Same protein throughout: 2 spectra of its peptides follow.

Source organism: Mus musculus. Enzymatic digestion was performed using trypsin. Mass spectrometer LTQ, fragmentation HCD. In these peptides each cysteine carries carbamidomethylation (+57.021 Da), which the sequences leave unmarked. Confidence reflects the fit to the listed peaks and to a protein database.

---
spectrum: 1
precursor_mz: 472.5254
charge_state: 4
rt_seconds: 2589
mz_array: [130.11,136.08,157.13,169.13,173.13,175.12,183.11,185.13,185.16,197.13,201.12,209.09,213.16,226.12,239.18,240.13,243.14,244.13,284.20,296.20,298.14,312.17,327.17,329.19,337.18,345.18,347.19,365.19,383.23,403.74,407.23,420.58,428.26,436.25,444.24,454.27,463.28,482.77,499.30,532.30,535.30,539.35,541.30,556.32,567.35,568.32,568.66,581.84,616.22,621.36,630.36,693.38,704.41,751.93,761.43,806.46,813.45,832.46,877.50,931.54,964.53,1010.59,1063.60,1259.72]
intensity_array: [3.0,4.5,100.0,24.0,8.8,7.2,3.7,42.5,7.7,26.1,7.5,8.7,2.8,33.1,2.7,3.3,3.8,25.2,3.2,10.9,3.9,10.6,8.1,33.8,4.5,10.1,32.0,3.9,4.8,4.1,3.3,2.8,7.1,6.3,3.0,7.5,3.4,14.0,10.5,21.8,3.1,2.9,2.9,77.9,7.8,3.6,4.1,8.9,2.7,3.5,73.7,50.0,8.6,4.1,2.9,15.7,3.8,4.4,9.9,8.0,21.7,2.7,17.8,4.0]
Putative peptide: ALVTN[Deamidated]KPVVSALHGAVPGR
Probability: 95%
Other candidates: none found
What each peak is: a2 = 157.13, internal PV-CO = 169.13, internal VT-CO = 173.13, y1 = 175.12, internal VT-H2O = 183.11, b2 = 185.13, internal LV-CO = 185.16, internal PV = 197.13, internal VT = 201.12, internal LV = 213.16, internal N[Deamidated]K = 244.13, b3 = 284.20, internal PVV = 296.20, y3-NH3 = 312.17, internal TN[Deamidated]K-H2O = 327.17, y3 = 329.19, internal TN[Deamidated]K = 345.18, y7++ = 347.19, internal HGAV = 365.19, internal PVVS = 383.23, y8++ = 403.74, y13+++ = 420.58, y4 = 428.26, internal VTN[Deamidated]K = 444.24, internal PVVSA = 454.27, y14+++ = 463.28, y10++ = 482.77, y5 = 499.30, y11++ = 532.30, y16+++ = 535.30, y6 = 556.32, internal PVVSAL = 567.35, y17+++ = 568.32, y17+++ iso1 = 568.66, y12++ = 581.84, y13-H2O++ = 621.36, y13++ = 630.36, y7 = 693.38, y15++ = 751.93, y8 = 806.46, y9 = 877.50, y10 = 964.53, b10 = 1010.59, y11 = 1063.60, y13 = 1259.72

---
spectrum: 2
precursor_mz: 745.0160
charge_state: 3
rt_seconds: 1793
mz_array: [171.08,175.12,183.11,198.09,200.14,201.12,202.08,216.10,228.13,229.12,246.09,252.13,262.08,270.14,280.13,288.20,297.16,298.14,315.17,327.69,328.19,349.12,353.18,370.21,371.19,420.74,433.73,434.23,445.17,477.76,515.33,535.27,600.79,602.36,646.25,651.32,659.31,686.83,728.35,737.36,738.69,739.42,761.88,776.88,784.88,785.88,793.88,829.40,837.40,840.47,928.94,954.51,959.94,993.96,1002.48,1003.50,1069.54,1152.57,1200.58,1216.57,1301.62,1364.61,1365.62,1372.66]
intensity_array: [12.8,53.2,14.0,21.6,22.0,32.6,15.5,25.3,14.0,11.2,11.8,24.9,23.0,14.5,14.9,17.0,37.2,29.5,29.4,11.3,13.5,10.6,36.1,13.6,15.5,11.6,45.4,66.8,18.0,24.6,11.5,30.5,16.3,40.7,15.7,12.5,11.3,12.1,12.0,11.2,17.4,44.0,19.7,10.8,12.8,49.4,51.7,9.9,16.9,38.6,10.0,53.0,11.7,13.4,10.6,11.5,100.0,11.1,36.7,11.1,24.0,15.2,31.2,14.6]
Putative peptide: QSVM[Oxidation]NSPTATMN[Deamidated]NTHSNILR
Probability: 98%
Other candidates: none found
What each peak is: y1 = 175.12, b2-H2O = 198.09, internal NI-CO = 200.14, internal NS = 202.08, b2 = 216.10, internal NI = 228.13, internal PTA-H2O = 252.13, internal M[Oxidation]N = 262.08, internal PTA = 270.14, y2 = 288.20, b3-H2O = 297.16, b3-NH3 = 298.14, b3 = 315.17, internal M[Oxidation]NS = 349.12, y6++ = 370.21, internal PTAT = 371.19, y7++ = 420.74, b4-NH3 = 445.17, y8++ = 477.76, y4 = 515.33, y9++ = 535.27, y10++ = 600.79, y5 = 602.36, b6-NH3 = 646.25, y11++ = 651.32, y12++ = 686.83, y13-H2O++ = 728.35, y13++ = 737.36, y6 = 739.42, y14-H2O++ = 776.88, y14++ = 785.88, y15++ = 829.40, y7 = 840.47, y8 = 954.51, y17++ = 959.94, y9 = 1069.54, y10 = 1200.58, y11 = 1301.62, y12 = 1372.66

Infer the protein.
Glutamate receptor ionotropic, NMDA 2B (Grin2b, Q01097).

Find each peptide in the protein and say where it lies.
QSVMNSPTATMNNTHSNILR (881-900), ALVTNKPVVSALHGAVPGR (1421-1439).

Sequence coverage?
They account for 39 of the protein's 1482 residues (3%).